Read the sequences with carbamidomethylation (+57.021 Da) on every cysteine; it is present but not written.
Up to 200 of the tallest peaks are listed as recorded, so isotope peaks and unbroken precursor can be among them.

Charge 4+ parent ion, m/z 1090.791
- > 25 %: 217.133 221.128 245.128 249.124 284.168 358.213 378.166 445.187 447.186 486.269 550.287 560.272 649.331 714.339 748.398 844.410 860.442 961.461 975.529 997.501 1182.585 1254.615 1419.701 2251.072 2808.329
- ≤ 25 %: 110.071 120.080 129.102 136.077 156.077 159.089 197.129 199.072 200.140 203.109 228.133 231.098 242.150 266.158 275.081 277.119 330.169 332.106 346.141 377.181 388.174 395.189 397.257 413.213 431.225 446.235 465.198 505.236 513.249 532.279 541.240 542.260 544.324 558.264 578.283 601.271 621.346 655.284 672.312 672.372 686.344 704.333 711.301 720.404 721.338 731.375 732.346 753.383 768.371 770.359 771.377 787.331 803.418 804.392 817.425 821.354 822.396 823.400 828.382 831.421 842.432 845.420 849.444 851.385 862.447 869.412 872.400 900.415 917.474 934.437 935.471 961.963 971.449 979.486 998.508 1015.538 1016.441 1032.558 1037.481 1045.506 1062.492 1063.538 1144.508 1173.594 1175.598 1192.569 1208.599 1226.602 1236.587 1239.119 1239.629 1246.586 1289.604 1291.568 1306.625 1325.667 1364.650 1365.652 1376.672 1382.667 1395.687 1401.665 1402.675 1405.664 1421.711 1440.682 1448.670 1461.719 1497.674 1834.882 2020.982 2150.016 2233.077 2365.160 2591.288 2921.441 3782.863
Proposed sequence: TFESLPFLQYVNLGCNLITEVSFGTFQAWHGMQFLHK
Posterior probability: 0.99
Not ruled out: nothing close
PTMs: only the fixed ones; Chemical formula: C204H295N49O54S2; Calculated mass: 4359.1285 Da; Intensity explained: 66%; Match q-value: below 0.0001; Order taken from the database: T1-F2, P6-F7, G14-C15, G24-F26, A28-W29, H36-K37
Explained peaks: 110.07: imm H, 120.08: imm F, 129.10: y1-H2O, 136.08: imm Y, 159.09: imm W, 200.14: internal NL-CO, 217.13: internal PF-CO, 221.13: a2, 228.13: internal NL, 231.10: internal TE, 242.15: internal LQ, 245.13: internal PF, 249.12: b2, 266.16: y2-H2O, 275.08: internal CN, 277.12: internal FE, 284.17: y2, 358.21: internal LPF, 377.18: internal YVN, 378.17: b3, 397.26: y3, 445.19: internal NLGC, 447.19: b4-H2O, 465.20: b4, 486.27: internal PFLQ, 505.24: internal QYVN, 544.32: y4, 550.29: a5, 560.27: b5-H2O, 578.28: b5, 649.33: internal PFLQY, 672.37: y5, 748.40: internal PFLQYV, 803.42: y6, 804.39: b7-H2O, 822.40: b7, 823.40: b7+i, 844.41: y14²⁺, 860.44: y7, 917.47: b8-H2O, 935.47: b8, 961.46: y16²⁺, 961.96: y16²⁺+i, 997.50: y8, 998.51: y8+i, 1045.51: y27³⁺, 1063.54: b9, 1173.59: y20-H2O²⁺, 1182.59: y20²⁺, 1208.60: b10-H2O, 1226.60: b10, 1239.12: y21²⁺, 1239.63: y21²⁺+i, 1254.62: y10, 1325.67: b11, 1365.65: y11-NH3, 1382.67: y11, 1395.69: y24-H2O²⁺, 1421.71: b12-H2O, 1834.88: y15, 2020.98: y17, 2150.02: y18, 2233.08: y19-H2O, 2251.07: y19, 2591.29: y22, 2808.33: y24, 2921.44: y25, 3782.86: y32

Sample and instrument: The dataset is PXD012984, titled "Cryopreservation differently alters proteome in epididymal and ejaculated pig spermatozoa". Origin (species): Sus scrofa domesticus. Enzyme used for proteolysis: trypsin. Spectrometer: TripleTOF 5600.